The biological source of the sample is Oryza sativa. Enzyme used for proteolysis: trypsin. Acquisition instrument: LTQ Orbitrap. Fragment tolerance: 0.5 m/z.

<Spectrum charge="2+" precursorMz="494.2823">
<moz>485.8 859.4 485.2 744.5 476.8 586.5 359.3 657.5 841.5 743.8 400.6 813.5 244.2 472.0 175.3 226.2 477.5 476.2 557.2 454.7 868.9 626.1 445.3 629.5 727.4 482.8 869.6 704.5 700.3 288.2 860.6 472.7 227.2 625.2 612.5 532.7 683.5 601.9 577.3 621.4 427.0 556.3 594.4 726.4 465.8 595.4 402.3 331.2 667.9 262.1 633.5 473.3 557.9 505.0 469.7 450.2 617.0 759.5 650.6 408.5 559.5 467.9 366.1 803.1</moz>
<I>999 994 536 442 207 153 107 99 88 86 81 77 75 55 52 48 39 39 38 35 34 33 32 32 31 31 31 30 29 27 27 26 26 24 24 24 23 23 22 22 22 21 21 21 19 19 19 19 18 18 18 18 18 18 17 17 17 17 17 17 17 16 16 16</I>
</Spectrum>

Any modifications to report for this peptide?
Nope.

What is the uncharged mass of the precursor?
Take the m/z, subtract 1.00728, multiply what remains by 2, and you get 986.550 Da.

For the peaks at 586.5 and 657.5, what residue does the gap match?
Taking the difference yields 71.0, in agreement with alanine (A), residue mass 71.0.

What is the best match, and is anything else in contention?
KDSANIALR
Assignment confidence: 99%

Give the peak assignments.
ion	m/z
y1	175.3
b2-18	226.2
b2	244.2
y2	288.2
y3	359.3
b4	402.3
parent-18(2+)	485.2
y5	586.5
b6-17	612.5
b6	629.5
y6	657.5
b7-17	683.5
y7-18	726.4
y7-17	727.4
y7	744.5
b8	813.5
y8-18	841.5
y8	859.4

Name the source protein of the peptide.
Anaerobic nitrite reductase NSHB1 (NSHB1, O04986), residues 31 to 39; number of other genes with the same peptide: 1.

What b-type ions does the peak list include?
b2, b4, b6 and b8.